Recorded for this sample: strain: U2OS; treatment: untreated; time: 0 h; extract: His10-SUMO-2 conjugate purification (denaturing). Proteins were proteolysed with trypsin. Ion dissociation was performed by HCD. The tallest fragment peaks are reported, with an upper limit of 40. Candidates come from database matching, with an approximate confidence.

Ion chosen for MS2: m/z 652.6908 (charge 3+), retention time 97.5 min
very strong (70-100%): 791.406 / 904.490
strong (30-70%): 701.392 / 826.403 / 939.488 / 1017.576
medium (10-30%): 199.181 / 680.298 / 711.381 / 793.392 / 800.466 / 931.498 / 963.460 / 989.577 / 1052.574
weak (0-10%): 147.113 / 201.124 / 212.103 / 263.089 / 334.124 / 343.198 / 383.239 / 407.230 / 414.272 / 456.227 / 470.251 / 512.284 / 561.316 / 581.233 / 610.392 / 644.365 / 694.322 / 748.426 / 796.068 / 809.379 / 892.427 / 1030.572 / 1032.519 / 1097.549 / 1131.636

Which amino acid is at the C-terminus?
That is lysine (K).

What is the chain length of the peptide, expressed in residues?
16 residues.

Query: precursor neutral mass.
Applying (m/z − 1.00728) × 3 yields 1955.051 Da.

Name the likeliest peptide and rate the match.
[+43.0058]-FRTLTELILDAQEHVK
Match probability: 99%

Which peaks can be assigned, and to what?
* 147.113 = y1
* 383.239 = y3
* 470.251 = y8^2
* 512.284 = y4
* 561.316 = b4
* 711.381 = y6
* 791.406 = b6
* 809.379 = y7-NH3
* 826.403 = y7
* 904.490 = b7
* 939.488 = y8
* 989.577 = a8
* 1017.576 = b8
* 1052.574 = y9

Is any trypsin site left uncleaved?
1, located after R2.